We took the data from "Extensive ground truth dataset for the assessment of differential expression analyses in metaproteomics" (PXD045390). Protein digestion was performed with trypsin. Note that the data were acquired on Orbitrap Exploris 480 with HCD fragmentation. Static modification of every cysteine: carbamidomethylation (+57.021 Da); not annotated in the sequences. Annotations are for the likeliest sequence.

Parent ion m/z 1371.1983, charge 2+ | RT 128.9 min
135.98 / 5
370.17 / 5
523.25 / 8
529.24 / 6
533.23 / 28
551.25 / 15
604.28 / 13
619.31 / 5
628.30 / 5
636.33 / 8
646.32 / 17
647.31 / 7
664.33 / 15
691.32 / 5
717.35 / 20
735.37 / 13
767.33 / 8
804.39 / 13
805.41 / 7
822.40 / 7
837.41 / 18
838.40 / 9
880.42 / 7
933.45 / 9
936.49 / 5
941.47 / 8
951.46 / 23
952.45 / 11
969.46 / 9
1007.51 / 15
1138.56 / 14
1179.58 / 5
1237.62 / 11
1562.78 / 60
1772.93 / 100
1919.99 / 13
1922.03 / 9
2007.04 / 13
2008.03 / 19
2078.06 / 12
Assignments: [(370.17, "b5-H2O+"), (523.25, "a6+"), (533.23, "b6-H2O+"), (551.25, "b6+"), (636.33, "a7+"), (646.32, "b7-H2O+"), (664.33, "b7+"), (717.35, "b8-H2O+"), (735.37, "b8+"), (804.39, "b9-H2O+"), (822.40, "b9+"), (837.41, "y8+"), (941.47, "a10+"), (951.46, "b10-H2O+"), (969.46, "b10+"), (1007.51, "y10+"), (1138.56, "y11+"), (1237.62, "y12+"), (1562.78, "y15+"), (1772.93, "y17+"), (1919.99, "y18+"), (2007.04, "y19+"), (2008.03, "y19+ iso1"), (2078.06, "y20+")]
Leading candidate: TGTAGYIASFPIPEVVMGINAFETGAK (90%)
Calculated monoisotopic mass: 2740.3782 Da | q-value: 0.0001 | Precursor neutral mass: 2740.382 Da | Residues the ladder does not order: T1-Y6, P11-I12, P13-V15, G18-I19, N20-K27